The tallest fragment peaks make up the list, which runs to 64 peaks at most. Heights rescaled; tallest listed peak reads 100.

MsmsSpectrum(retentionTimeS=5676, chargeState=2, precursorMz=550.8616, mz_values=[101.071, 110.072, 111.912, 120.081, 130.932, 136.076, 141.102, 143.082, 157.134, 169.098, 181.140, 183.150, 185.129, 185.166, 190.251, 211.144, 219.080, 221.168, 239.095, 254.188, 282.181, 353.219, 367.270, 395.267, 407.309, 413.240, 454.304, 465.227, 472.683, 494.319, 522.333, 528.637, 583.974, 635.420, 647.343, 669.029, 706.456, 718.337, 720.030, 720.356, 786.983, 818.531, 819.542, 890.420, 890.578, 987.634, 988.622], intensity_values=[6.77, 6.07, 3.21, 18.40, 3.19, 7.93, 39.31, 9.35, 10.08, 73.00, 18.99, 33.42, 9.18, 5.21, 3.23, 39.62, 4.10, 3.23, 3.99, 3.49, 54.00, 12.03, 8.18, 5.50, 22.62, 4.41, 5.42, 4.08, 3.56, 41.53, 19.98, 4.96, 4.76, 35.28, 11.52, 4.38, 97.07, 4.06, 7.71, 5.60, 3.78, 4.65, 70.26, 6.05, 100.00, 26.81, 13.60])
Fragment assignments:
890.578  y8
706.456  y6
169.098  internal-PA
819.542  y7
282.181  b3
494.319  y9++
211.144  b2
141.102  internal-PA-CO
635.420  y5
183.150  a2
987.634  y9
407.309  y3
522.333  y4
181.140  y1
353.219  internal-PAIA
157.134  internal-AI-CO
185.129  internal-AI
367.270  a4
395.267  b4
413.240  internal-IALD
254.188  a3
Best candidate: LPAIALDLLR[Label:13C(6)] (0.99)
Molecular formula: C45[13C]6H91N13O13 | Precursor mass error: +2.3 ppm | Backbone bonds with an ion: 8 of 9 | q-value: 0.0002 | Taxon: Homo sapiens | Precursor neutral mass: 1099.709 Da

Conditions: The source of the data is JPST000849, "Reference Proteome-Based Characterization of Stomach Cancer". The sample was obtained from Homo sapiens. Conditions of this sample: strain: SNU-1; material: cells; health: stomach cancer; fraction: fraction 7. Protease for the digest: trypsin. The peptide ions were fragmented by HCD; the mass spectrometer was Q Exactive.